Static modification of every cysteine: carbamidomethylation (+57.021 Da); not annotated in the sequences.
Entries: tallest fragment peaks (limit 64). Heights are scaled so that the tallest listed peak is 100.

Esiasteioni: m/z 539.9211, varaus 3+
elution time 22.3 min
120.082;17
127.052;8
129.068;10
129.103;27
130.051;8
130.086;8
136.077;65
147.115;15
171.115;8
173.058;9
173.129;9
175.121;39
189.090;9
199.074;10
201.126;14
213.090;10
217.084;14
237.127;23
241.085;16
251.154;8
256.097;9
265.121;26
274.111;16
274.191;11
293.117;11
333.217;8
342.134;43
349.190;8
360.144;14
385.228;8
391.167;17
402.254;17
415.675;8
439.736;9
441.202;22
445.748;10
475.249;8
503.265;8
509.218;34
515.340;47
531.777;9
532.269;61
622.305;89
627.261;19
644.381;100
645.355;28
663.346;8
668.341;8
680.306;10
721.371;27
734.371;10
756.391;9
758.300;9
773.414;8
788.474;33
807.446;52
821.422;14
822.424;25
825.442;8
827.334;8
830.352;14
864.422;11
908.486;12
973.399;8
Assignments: 175.121 -> y1 +R | 475.249 -> y3 +WN | 532.269 -> y4 +G | 645.355 -> y5 +I | 773.414 -> y6 +Q | 251.154 -> b2 +IH | 627.261 -> b5 +ESC | 758.300 -> b6 +M | 973.399 -> b8 +SQ | 756.391 -> y6-17 | 827.334 -> b7-18
Ranked matches:
- IHESCMSQIGWNR	almost certain, 99%
Calculated monoisotopic mass: 1616.7188 Da
Bonds covered: 8 of 12
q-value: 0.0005
Neutral mass: 1616.741 Da
Specificity: one end was not made by the enzyme
Order not fixed by the main ion series: I1-H2, E3-C5, W11-N12

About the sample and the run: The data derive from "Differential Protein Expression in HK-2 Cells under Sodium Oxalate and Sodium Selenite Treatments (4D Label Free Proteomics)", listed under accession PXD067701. Taxon: Homo sapiens. Sample conditions: strain: HK-2; material: cells. Cleavage enzyme: trypsin. MS instrument: Q Exactive | fragmentation: HCD.